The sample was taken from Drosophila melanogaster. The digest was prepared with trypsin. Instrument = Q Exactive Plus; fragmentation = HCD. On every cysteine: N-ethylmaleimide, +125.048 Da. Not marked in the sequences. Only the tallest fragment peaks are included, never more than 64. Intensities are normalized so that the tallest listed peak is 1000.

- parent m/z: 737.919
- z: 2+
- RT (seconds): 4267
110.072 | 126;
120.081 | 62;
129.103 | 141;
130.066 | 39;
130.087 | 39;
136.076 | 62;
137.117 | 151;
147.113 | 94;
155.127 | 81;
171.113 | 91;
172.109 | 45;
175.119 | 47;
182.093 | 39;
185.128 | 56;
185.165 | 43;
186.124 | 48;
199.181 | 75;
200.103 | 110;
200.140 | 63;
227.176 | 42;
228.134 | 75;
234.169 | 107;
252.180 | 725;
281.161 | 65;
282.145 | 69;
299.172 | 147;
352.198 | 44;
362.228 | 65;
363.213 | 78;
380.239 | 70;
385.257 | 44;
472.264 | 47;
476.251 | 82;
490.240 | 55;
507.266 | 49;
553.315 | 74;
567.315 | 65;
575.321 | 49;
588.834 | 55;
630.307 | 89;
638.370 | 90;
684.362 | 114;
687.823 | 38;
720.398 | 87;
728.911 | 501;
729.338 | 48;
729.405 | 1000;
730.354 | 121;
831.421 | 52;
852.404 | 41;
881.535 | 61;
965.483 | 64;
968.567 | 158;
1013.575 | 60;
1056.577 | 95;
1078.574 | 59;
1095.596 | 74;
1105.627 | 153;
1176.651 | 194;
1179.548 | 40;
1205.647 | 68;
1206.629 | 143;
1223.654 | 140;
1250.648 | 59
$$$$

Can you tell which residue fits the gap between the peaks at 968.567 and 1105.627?
With a residue mass of 137.059, histidine (H) matches the gap of 137.060.

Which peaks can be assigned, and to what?
Imm-H 110.072; Imm-F 120.081; y1-H2O 137.117; y1 155.127; internal AV 171.113; a2 172.109; b2-H2O 182.093; internal LL-CO 199.181; b2 200.103; internal LL 227.176; y2-H2O 234.169; y2 252.180; b3-H2O 281.161; b3-NH3 282.145; b3 299.172; b4-H2O 352.198; y3-H2O 362.228; y3-NH3 363.213; y3 380.239; internal SFQL 476.251; b5-NH3 490.240; b5 507.266; y9^2 553.315; y10^2 588.834; y11^2 638.370; precursor-H2O^2 728.911; precursor-NH3^2 729.405; b8-NH3 852.404; y7 881.535; b9-NH3 965.483; y8 968.567; b10-NH3 1078.574; b10 1095.596; y9 1105.627; b11-H2O 1205.647; b11-NH3 1206.629; b11 1223.654

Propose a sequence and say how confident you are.
QAVAHSFQLLQPK[Label:13C(6)15N(2)] - 99%

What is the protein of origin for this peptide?
LD21269p (Dmel\CG7182, Q9VSI1), residues 65 to 77.

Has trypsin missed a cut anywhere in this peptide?
Count: 0.